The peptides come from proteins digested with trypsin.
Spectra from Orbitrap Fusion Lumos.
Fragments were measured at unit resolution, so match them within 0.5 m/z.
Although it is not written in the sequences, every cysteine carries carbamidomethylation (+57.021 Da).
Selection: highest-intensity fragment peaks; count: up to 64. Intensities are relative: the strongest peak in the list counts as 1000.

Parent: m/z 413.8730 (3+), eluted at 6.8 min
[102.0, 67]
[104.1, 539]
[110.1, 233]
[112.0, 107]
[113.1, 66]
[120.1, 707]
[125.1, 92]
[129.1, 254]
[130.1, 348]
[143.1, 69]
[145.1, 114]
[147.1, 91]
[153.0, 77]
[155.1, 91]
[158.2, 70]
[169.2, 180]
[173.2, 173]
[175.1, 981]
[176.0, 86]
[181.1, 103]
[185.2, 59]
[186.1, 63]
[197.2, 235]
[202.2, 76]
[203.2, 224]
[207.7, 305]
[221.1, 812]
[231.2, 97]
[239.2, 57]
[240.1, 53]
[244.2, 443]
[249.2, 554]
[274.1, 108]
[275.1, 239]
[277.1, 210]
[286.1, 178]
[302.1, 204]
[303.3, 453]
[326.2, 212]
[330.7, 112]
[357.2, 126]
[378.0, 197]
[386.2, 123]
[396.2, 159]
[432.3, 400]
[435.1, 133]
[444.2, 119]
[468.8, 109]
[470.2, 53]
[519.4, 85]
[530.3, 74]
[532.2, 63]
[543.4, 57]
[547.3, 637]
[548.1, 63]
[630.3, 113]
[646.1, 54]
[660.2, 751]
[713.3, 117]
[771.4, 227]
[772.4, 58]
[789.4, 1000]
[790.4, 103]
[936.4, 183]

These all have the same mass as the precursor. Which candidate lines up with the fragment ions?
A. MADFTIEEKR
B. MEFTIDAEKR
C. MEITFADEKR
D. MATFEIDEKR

D

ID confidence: 99%
Interpreted peaks: 789.4 = y6; 175.1 = y1; 221.1 = y5 3+; 660.2 = y5; 120.1 = F immonium; 547.3 = y4; 104.1 = M immonium; 303.3 = y2; 432.3 = y3; 771.4 = y6-H2O; 203.2 = b2; 936.4 = y7; 286.1 = b3-H2O or y2-NH3; 330.7 = y5 2+; 468.8 = y7 2+; 274.1 = y4 2+; 519.4 = y8 2+; 530.3 = y4-NH3; 158.2 = y1-NH3; 102.0 = b2 2+; 186.1 = b2-NH3; 548.1 = y4 isotope; 185.2 = b2-H2O